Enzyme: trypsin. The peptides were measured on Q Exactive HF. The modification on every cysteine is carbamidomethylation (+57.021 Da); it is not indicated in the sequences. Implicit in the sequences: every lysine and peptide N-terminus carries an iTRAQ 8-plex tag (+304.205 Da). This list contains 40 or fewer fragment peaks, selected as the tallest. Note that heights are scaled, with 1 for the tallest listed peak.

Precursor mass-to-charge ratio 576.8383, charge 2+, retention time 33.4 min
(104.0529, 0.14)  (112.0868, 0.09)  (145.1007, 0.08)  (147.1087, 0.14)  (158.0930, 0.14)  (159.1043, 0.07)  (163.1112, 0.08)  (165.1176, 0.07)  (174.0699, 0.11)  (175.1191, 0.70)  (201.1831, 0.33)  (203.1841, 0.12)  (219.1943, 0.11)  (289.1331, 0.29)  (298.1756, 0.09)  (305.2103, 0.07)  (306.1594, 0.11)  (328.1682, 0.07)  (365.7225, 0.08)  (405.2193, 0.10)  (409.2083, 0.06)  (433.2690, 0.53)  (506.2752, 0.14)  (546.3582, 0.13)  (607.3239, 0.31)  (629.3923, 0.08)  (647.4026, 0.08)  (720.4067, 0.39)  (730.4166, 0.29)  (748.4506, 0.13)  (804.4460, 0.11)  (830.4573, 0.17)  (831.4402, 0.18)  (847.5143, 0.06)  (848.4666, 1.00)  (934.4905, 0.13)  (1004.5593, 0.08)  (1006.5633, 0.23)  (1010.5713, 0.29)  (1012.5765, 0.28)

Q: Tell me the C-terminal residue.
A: That is arginine (R).

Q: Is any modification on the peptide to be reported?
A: No modifications to list.

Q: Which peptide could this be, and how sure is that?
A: QLTTVMR
Match confidence: confident, 98%

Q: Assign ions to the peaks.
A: 175.1191 -> y1, 433.2690 -> b1, 720.4067 -> y6, 607.3239 -> y5, 289.1331 -> y2-NH3, 506.2752 -> y4, 104.0529 -> immonium M, 158.0930 -> y1-NH3, 546.3582 -> b2, 748.4506 -> b4, 306.1594 -> y2, 112.0868 -> immonium R-NH3, 647.4026 -> b3, 629.3923 -> b3-H2O, 305.2103 -> intact tag, 847.5143 -> b5